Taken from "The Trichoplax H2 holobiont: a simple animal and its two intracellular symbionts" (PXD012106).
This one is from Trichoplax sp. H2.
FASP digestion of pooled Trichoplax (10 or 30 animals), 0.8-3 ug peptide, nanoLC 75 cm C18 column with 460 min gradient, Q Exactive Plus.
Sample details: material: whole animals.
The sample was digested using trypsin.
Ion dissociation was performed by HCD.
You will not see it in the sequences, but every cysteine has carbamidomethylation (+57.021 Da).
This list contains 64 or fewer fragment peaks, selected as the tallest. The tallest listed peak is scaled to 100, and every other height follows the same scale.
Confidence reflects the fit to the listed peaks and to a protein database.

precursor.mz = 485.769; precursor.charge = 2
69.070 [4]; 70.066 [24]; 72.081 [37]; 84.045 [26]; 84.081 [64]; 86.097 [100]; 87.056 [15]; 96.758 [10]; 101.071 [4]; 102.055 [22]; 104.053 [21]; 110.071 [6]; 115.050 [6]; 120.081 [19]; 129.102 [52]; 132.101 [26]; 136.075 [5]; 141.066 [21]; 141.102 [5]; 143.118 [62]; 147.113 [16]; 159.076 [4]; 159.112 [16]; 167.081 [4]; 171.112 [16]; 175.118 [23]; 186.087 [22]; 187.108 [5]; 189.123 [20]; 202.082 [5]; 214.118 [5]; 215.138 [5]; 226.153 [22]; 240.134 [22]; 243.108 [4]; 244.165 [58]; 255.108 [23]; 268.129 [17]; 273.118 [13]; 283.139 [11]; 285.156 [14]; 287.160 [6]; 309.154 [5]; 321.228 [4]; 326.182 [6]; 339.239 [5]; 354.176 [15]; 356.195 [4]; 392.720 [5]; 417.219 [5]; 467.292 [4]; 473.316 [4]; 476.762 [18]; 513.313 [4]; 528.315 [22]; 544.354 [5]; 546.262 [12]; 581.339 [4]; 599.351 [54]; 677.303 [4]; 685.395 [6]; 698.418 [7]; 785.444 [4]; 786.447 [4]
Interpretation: KPLQNSNGI
Conf.: high
Monoisotopic mass: 969.5243 Da
Bonds covered: 6 of 8
Precursor neutral mass: 969.523 Da
Residues the ladder does not order: K1-P2, S6-N7
Matched peaks: {"imm L/I": 86.097, "imm K-NH3": 84.081, "y(1)": 132.101, "imm Q-NH3": 84.045, "imm P": 70.066, "b(2)": 226.153, "y(2)": 189.123, "precursor-H2O++": 476.762, "y(2)-H2O": 171.112, "imm N": 87.056, "y(3)-H2O": 285.156, "b(6)-NH3++": 326.182, "b(3)": 339.239, "b(3)-H2O": 321.228, "b(5)": 581.339, "imm Q": 101.071, "b(4)": 467.292}